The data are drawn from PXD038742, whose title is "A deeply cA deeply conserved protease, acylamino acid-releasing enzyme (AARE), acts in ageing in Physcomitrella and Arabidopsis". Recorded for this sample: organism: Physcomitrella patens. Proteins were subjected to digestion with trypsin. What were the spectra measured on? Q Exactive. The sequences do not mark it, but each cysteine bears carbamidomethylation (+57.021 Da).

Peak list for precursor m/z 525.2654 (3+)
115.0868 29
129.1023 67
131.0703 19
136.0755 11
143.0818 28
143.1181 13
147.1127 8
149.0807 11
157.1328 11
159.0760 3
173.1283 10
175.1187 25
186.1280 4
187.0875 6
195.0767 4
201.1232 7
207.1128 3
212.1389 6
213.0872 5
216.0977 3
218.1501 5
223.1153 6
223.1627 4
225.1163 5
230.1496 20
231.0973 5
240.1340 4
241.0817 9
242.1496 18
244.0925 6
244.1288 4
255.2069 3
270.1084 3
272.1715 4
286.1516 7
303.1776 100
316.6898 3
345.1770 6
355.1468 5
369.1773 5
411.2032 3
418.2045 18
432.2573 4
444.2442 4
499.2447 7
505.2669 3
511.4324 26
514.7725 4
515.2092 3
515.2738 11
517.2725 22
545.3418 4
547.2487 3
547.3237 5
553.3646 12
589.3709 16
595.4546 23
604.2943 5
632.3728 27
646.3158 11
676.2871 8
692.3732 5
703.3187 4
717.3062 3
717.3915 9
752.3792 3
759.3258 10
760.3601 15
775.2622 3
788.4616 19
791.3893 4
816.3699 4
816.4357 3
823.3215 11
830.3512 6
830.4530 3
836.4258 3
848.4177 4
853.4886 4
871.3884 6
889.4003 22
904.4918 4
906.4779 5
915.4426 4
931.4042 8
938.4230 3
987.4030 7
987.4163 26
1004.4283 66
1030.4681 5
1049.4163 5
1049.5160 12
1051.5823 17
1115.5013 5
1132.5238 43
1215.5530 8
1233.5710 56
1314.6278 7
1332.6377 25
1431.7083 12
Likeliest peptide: AAVVTKDENEVDQR (prob. 99%)
Mods: none
Molecular formula: C64H108N20O26
Calculated monoisotopic mass: 1572.7744 Da
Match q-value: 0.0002
Assigned peaks: 303.1776 = y2, 1004.4283 = y8, 1233.5710 = y10, 1132.5238 = y9, 115.0868 = a2, 143.0818 = b2, 175.1187 = y1, 1332.6377 = y11, 889.4003 = y7, 517.2725 = y4, 230.1496 = internal-TK, 242.1496 = b3, 418.2045 = y3, 760.3601 = y6, 1431.7083 = y12, 646.3158 = y5, 173.1283 = internal-VT-CO, 1215.5530 = y10-H2O, 201.1232 = internal-VT, 286.1516 = y2-NH3, 987.4030 = y8-NH3, 1314.6278 = y11-H2O, 212.1389 = internal-TK-H2O, 244.0925 = internal-EN, 345.1770 = internal-TKD, 871.3884 = y7-H2O, 1115.5013 = y9-NH3, 444.2442 = internal-VTKD, 244.1288 = internal-KD, 216.0977 = internal-EN-CO